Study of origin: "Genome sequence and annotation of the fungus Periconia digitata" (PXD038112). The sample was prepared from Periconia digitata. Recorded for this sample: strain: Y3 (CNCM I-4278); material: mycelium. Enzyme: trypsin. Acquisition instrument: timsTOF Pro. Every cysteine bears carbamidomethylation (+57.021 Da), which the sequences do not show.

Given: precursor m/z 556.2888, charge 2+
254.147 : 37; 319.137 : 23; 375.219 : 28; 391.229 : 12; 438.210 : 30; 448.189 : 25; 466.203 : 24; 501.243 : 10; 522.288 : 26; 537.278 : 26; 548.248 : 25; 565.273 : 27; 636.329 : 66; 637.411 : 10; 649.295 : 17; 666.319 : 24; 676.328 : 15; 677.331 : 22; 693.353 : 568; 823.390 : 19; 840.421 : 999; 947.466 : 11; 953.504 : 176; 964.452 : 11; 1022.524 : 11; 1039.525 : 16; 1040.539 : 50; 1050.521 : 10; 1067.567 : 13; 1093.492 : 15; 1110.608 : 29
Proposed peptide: ASIFGNFVEK 0.99
Chemical formula: C52H78N12O15
Explained intensity: 86%
Cleavages seen: 7 of 9
Order not shown by the fragments: V8-K10
Ions assigned:
b3-H2O+: 254.15
internal-FGN: 319.14
y3+: 375.22
internal-FGNF: 466.20
y4+: 522.29
y5+: 636.33
y6-NH3+: 676.33
y6+: 693.35
y7-NH3+: 823.39
y7+: 840.42
b9-H2O+: 947.47
y8+: 953.50
y9-H2O+: 1022.52
y9+: 1040.54